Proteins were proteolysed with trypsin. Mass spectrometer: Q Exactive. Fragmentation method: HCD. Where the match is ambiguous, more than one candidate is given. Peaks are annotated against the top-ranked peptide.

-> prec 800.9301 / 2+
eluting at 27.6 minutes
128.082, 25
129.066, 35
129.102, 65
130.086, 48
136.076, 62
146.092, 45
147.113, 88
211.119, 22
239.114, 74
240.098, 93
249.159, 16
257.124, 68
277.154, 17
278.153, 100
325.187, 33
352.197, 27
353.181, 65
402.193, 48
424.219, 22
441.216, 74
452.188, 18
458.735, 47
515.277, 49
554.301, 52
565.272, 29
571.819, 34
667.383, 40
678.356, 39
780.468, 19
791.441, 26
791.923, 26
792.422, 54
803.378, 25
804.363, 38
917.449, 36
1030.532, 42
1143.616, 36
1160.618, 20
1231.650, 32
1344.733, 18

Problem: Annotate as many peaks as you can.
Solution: y1 147.113; y2 278.153; y3 441.216; y4 554.301; y5 667.383; y6 780.468; y9 1160.618; y10 1231.650; y11 1344.733; b2 257.124; y1-H2O 129.102; y1-NH3 130.086; b2-H2O 239.114; b2-NH3 240.098; b3-H2O 352.197; b3-NH3 353.181; b4-NH3 424.219; b7-H2O 803.378; b7-NH3 804.363; b7-H2O++ 402.193; b8-NH3 917.449; b8-H2O++ 458.735; b9-NH3 1030.532; b9-H2O++ 515.277; b10-NH3 1143.616; b10-H2O++ 571.819; prec-H2O++ 791.923; prec-NH3++ 792.422; internal LY-CO 249.159; internal LY 277.154; internal AENH 452.188; Imm-Y 136.076

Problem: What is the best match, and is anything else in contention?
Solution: QQIAENHIILYMK
Chance of being right: 99%

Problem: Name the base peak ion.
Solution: At m/z 278.153: y2, corresponding to the last 2 residues (MK), charge 1+.

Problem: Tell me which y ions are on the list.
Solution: y1, y2, y3, y4, y5, y6, y9, y10 and y11.

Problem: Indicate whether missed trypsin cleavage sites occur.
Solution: It has none.

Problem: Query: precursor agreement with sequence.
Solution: Calculated m/z 800.9294 implies an error of +0.8 ppm.